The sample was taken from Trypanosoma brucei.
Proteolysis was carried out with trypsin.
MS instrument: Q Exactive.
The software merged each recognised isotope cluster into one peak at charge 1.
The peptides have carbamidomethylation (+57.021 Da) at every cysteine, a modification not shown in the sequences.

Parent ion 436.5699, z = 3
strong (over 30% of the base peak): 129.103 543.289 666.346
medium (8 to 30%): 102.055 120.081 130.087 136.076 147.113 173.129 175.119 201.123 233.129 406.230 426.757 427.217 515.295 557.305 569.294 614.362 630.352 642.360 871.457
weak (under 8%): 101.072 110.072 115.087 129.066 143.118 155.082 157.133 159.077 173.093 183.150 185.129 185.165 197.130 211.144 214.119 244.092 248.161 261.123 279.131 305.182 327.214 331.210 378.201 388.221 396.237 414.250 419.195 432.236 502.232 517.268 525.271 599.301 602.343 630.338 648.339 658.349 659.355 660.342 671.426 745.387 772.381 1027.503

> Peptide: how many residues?
12 amino acid residues.

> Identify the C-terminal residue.
It is lysine (K).

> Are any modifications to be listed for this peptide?
None to report.

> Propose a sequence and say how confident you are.
  RAVSEVPYTGTK - 0.99

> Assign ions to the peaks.
147.11: y1 +K
248.16: y2 +T
305.18: y3 +G
406.23: y4 +T
569.29: y5 +Y
666.35: y6 +P
327.21: b3 +RAV
414.25: b4 +S
543.29: b5 +E
642.36: b6 +V
129.10: y1-H2O
130.09: y1-NH3
388.22: y4-H2O
648.34: y6-H2O
396.24: b4-H2O
515.30: a5
614.36: a6
159.08: int. TG
197.13: int. VP
233.13: int. PY-CO
261.12: int. PY
419.20: int. PYTG
102.06: Imm-E
136.08: Imm-Y

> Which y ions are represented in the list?
y1, y2, y3, y4, y5 and y6.

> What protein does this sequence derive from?
Adenosine kinase (Tb06.4M18.780, Q584S0), residues 246 to 257 (shared; other genes: 1).